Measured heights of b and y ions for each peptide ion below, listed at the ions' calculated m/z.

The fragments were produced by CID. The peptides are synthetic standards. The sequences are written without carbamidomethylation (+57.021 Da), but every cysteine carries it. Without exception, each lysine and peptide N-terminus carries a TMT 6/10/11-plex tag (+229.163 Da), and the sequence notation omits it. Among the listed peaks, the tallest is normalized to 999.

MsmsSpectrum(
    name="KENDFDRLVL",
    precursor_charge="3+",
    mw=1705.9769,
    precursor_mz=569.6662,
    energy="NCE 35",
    peak_list={231.170: (20, "y2"), 294.218: (30, "b1++"), 344.254: (60, "y3"), 358.739: (140, "b2++"), 381.729: (10, "y6++"), 415.760: (120, "b3++"), 439.243: (240, "y7++"), 473.274: (999, "b4++"), 496.264: (30, "y8++"), 500.355: (260, "y4"), 546.808: (110, "b5++"), 587.428: (20, "b1"), 604.322: (599, "b6++"), 615.382: (30, "y5"), 682.372: (40, "b7++"), 716.471: (50, "b2"), 738.914: (20, "b8++"), 762.451: (330, "y6"), 788.448: (70, "b9++"), 877.478: (40, "y7"), 991.521: (40, "y8"), 1120.563: (10, "y9")}
)

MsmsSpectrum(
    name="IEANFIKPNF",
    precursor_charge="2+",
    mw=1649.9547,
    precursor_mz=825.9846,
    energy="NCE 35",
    peak_list={343.254: (90, "b1"), 377.182: (60, "y3"), 472.297: (180, "b2"), 543.334: (80, "b3"), 590.340: (20, "y8++"), 637.897: (999, "b7++"), 657.377: (130, "b4"), 686.424: (20, "b8++"), 734.440: (260, "y4"), 743.445: (470, "b9++"), 804.445: (210, "b5"), 847.524: (100, "y5"), 917.529: (220, "b6"), 994.592: (90, "y6"), 1108.635: (90, "y7"), 1179.672: (150, "y8"), 1274.787: (140, "b7"), 1308.715: (150, "y9")}
)

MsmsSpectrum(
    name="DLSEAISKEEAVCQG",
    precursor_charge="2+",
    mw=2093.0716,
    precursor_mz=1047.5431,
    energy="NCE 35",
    peak_list={345.197: (120, "b1"), 364.129: (40, "y3"), 458.281: (70, "b2"), 545.313: (80, "b3"), 651.887: (130, "b8++"), 663.277: (10, "y6"), 674.356: (230, "b4"), 675.350: (60, "y10++"), 716.408: (270, "b9++"), 745.393: (280, "b5"), 775.390: (20, "y12++"), 780.930: (779, "b10++"), 792.319: (10, "y7"), 816.448: (999, "b11++"), 858.477: (310, "b6"), 865.982: (959, "b12++"), 875.448: (30, "y14++"), 945.509: (360, "b7"), 945.998: (240, "b13++"), 1010.027: (659, "b14++"), 1149.577: (90, "y8"), 1236.609: (350, "y9"), 1302.767: (60, "b8"), 1349.693: (100, "y10"), 1420.730: (130, "y11"), 1431.810: (80, "b9"), 1549.773: (30, "y12"), 1560.852: (80, "b10"), 1631.889: (90, "b11"), 1636.805: (70, "y13"), 1730.958: (130, "b12"), 1749.889: (80, "y14")}
)

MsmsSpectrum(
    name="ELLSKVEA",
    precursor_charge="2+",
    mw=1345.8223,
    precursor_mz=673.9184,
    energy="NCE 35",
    peak_list={359.213: (180, "b1"), 472.297: (190, "b2"), 515.339: (460, "b5++"), 564.873: (519, "b6++"), 585.381: (180, "b3"), 629.395: (999, "b7++"), 762.456: (230, "y5"), 875.540: (170, "y6"), 988.624: (170, "y7")}
)

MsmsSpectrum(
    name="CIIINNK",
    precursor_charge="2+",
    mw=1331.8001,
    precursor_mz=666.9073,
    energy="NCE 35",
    peak_list={359.226: (170, "y4++"), 376.276: (629, "y1"), 390.201: (559, "b1"), 472.311: (60, "y6++"), 490.319: (360, "y2"), 503.285: (719, "b2"), 604.362: (899, "y3"), 616.369: (829, "b3"), 717.446: (889, "y4"), 729.453: (659, "b4"), 830.530: (999, "y5"), 843.496: (330, "b5"), 943.614: (519, "y6"), 957.539: (380, "b6")}
)

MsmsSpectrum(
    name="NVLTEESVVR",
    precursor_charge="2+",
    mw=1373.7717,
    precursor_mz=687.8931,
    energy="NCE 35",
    peak_list={274.187: (30, "y2"), 344.213: (699, "b1"), 359.690: (30, "y6++"), 373.256: (30, "y3"), 443.282: (699, "b2"), 460.288: (999, "y4"), 556.366: (569, "b3"), 589.330: (669, "y5"), 657.413: (400, "b4"), 718.373: (150, "y6"), 786.456: (669, "b5"), 819.421: (529, "y7"), 915.498: (799, "b6"), 932.505: (739, "y8"), 1002.531: (290, "b7"), 1031.573: (340, "y9"), 1101.599: (220, "b8"), 1200.667: (350, "b9")}
)

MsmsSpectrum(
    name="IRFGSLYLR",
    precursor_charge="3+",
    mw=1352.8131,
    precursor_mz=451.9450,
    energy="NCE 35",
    peak_list={175.119: (210, "y1"), 250.181: (170, "b2++"), 282.679: (10, "y4++"), 288.203: (80, "y2"), 323.716: (10, "b3++"), 326.195: (10, "y5++"), 343.254: (80, "b1"), 352.226: (30, "b4++"), 395.742: (110, "b5++"), 506.290: (30, "y8++"), 533.816: (999, "b7++"), 564.350: (170, "y4"), 590.358: (749, "b8++"), 651.382: (80, "y5"), 708.404: (80, "y6"), 855.472: (50, "y7"), 903.561: (20, "b6"), 1066.625: (40, "b7")}
)

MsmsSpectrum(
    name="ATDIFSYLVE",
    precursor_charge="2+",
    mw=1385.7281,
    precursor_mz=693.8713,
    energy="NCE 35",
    peak_list={247.129: (363, "y2"), 360.213: (182, "y3"), 523.276: (182, "y4"), 610.308: (182, "y5"), 630.366: (363, "b4"), 777.434: (91, "b5"), 864.466: (182, "b6"), 1027.530: (454, "b7"), 1140.614: (999, "b8")}
)

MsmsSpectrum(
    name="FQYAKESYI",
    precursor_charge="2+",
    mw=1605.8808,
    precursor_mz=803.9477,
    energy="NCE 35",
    peak_list={377.239: (170, "b1"), 505.297: (230, "b2"), 548.831: (150, "b5++"), 613.353: (859, "b6++"), 656.869: (899, "b7++"), 668.361: (150, "b3"), 738.400: (999, "b8++"), 739.398: (170, "b4"), 868.498: (160, "y5"), 939.535: (220, "y6"), 1096.656: (20, "b5"), 1102.598: (240, "y7"), 1225.698: (20, "b6"), 1230.657: (230, "y8")}
)

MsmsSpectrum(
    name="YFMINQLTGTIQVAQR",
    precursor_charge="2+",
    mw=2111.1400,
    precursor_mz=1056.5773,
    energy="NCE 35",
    peak_list={374.215: (100, "y3"), 393.234: (380, "b1"), 473.283: (170, "y4"), 540.302: (619, "b2"), 543.817: (10, "y10++"), 601.342: (190, "y5"), 607.846: (10, "y11++"), 671.342: (909, "b3"), 714.426: (210, "y6"), 784.427: (679, "b4"), 786.930: (80, "y14++"), 815.473: (120, "y7"), 860.464: (40, "y15++"), 872.495: (549, "y8"), 898.469: (420, "b5"), 973.543: (769, "y9"), 1026.528: (669, "b6"), 1086.627: (509, "y10"), 1139.612: (420, "b7"), 1214.685: (290, "y11"), 1240.660: (320, "b8"), 1297.681: (70, "b9"), 1328.728: (999, "y12"), 1398.729: (120, "b10"), 1441.812: (480, "y13"), 1511.813: (50, "b11"), 1572.853: (250, "y14"), 1639.872: (100, "b12"), 1719.921: (260, "y15"), 1738.940: (120, "b13"), 1809.977: (40, "b14"), 1938.036: (90, "b15")}
)

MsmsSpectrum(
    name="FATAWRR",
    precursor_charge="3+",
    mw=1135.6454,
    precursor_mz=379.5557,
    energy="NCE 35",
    peak_list={166.114: (10, "y2++"), 175.119: (699, "y1"), 259.153: (200, "y3++"), 294.672: (170, "y4++"), 331.220: (120, "y2"), 345.196: (90, "y5++"), 448.276: (490, "b2"), 481.774: (999, "b6++"), 517.299: (150, "y3"), 549.323: (380, "b3"), 588.336: (40, "y4"), 620.361: (300, "b4"), 689.384: (10, "y5"), 806.440: (90, "b5")}
)